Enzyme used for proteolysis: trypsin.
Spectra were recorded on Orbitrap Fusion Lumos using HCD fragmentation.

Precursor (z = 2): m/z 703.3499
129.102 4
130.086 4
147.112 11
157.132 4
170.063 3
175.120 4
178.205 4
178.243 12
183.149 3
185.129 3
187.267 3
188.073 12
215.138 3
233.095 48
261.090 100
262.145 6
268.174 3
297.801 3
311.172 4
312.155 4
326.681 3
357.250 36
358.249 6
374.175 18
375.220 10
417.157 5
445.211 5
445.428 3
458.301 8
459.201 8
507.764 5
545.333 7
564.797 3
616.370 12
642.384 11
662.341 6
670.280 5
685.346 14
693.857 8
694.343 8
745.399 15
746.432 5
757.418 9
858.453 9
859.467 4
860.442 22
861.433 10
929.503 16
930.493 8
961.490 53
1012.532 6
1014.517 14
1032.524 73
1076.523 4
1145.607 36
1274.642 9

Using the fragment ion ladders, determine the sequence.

The precursor has m/z 703.3499 and charge 2+, which gives a neutral mass of 1404.685 Da.

y ions, from the C-terminus, starting at water plus a proton (19.018):
y1 147.112: +128.094 = K
y3 357.250: +210.138 = possibly L/I + P
y4 458.301: +101.051 = T
y5 545.333: +87.032 = S
y6 616.370: +71.037 = A
y7 745.399: +129.029 = E
y8 860.442: +115.043 = D
y9 961.490: +101.048 = T
y10 1032.524: +71.034 = A
y11 1145.607: +113.083 = L/I
y12 1274.642: +129.035 = E
Subtracting the last y ion from MH+: 131.05 = M

b ions: N-terminus first, starting mass one proton (1.007):
b2 261.090: +260.083 = possibly E + M
b3 374.175: +113.085 = L/I
b4 445.211: +71.036 = A

Combined: MELATDEAST[210.138]K. These steps give only the mass of each gap. L = Leu or Ile.

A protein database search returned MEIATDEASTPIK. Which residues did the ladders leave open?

- PI: calculated 210.137, observed 210.138
Whole peptide: calculated 1404.681 Da, measured 1404.685.

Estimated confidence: confident, 99%
Assigned peaks: y1-H2O (129.102), y1-NH3 (130.086), y1 (147.112), internal IA-CO (157.132), internal IA (185.129), a2 (233.095), b2 (261.090), y3 (357.250), b3 (374.175), b4 (445.211), y4 (458.301), y10-H2O 2+ (507.764), y5 (545.333), y11-NH3 2+ (564.797), y6 (616.370), p-H2O 2+ (694.343), y7 (745.399), y8 (860.442), y9 (961.490), y10-H2O (1014.517), y10 (1032.524), y11 (1145.607), y12 (1274.642)